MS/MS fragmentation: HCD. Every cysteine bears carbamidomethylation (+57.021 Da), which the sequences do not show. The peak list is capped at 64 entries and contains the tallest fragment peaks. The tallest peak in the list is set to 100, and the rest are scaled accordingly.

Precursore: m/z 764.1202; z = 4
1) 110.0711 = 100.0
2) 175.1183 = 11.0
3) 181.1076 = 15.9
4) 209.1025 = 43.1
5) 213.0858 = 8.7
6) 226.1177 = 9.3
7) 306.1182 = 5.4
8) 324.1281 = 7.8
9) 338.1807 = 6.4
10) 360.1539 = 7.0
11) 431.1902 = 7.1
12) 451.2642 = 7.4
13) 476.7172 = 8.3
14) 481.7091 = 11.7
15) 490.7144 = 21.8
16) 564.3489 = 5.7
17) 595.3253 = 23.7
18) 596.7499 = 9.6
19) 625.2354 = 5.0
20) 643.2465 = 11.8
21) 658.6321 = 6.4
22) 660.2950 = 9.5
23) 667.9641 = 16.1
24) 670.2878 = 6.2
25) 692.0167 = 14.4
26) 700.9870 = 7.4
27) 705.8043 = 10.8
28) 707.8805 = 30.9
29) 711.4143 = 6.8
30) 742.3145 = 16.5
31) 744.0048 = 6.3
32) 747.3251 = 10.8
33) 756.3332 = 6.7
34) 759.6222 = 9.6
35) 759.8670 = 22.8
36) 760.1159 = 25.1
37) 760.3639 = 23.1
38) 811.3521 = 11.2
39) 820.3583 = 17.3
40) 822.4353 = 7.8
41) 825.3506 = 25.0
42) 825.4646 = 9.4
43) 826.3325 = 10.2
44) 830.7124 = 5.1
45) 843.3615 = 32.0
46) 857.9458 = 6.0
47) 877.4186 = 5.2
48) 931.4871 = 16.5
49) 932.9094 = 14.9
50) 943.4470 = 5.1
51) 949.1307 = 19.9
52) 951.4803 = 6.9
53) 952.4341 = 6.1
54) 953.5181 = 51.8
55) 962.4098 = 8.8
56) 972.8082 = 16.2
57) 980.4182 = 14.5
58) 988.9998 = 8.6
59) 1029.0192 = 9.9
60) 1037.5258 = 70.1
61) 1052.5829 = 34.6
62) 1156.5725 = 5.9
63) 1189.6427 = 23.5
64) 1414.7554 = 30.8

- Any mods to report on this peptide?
  Reportable modification: yes; deamidation on N3.

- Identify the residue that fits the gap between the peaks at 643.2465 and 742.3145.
  It works out to 99.0680, which fits valine (V) (residue mass 99.0684).

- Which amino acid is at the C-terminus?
  Arginine [R].

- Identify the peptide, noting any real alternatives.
  HAN(deam)TSMVTHPDFATQPQHVQNFLLYR
Probability correct: 99%
Next best: none close

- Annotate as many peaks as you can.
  {"imm(H)": 110.0711, "y1": 175.1183, "a2": 181.1076, "b2": 209.1025, "PD internal": 213.0858, "QP internal": 226.1177, "b3-H2O": 306.1182, "b3": 324.1281, "y2": 338.1807, "PDF internal": 360.1539, "PDFA internal": 431.1902, "y3": 451.2642, "b9-H2O^2": 481.7091, "b9^2": 490.7144, "y4": 564.3489, "y9^2": 595.3253, "b11^2": 596.7499, "b6-H2O": 625.2354, "b6": 643.2465, "PDFATQ internal": 660.2950, "b18^3": 667.9641, "b12^2": 670.2878, "y17^3": 692.0167, "b19^3": 700.9870, "b13^2": 705.8043, "y11^2": 707.8805, "y5": 711.4143, "b7": 742.3145, "b14-H2O^2": 747.3251, "b14^2": 756.3332, "prec-H2O^4": 759.6222, "prec-NH3^4": 759.8670, "prec-NH3^4 13C": 760.1159, "prec-NH3^4 13C2": 760.3639, "b15-H2O^2": 811.3521, "b15^2": 820.3583, "y13^2": 822.4353, "b8-H2O": 825.3506, "y6": 825.4646, "b8-NH3": 826.3325, "b22^3": 830.7124, "b8": 843.3615, "y14^2": 857.9458, "y15^2": 931.4871, "b17^2": 932.9094, "y24^3": 949.1307, "y7": 953.5181, "b9-H2O": 962.4098, "y25^3": 972.8082, "b9": 980.4182, "y16^2": 988.9998, "y17-NH3^2": 1029.0192, "y17^2": 1037.5258, "y8": 1052.5829, "y19^2": 1156.5725, "y9": 1189.6427, "y11": 1414.7554}